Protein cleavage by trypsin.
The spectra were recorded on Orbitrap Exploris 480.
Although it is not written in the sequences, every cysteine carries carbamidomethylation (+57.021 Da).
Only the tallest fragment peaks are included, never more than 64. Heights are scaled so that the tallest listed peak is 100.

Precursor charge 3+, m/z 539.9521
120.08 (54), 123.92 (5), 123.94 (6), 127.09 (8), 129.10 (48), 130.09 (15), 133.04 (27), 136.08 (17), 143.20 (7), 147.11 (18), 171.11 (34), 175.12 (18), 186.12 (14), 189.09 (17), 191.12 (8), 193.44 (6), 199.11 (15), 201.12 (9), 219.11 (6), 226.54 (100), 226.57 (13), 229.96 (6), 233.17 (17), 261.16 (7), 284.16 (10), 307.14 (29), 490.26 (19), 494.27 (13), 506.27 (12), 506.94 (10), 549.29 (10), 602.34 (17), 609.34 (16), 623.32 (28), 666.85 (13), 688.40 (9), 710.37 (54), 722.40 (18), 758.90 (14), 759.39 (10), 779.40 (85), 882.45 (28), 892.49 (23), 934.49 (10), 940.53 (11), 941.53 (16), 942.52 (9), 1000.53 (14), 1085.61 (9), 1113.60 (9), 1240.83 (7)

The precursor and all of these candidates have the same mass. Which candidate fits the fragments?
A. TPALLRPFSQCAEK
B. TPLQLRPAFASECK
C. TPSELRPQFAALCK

C, that is, TPSELRPQFAALCK.

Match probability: 99%
What each peak is: Imm-F at 120.08, y1-H2O at 129.10, y1-NH3 at 130.09, Imm-C(cam) at 133.04, y1 at 147.11, a2 at 171.11, b2 at 199.11, y2 at 307.14, y13³⁺ at 506.27, y10²⁺ at 602.34, y11²⁺ at 666.85, y12²⁺ at 710.37, y13²⁺ at 758.90, y8 at 934.49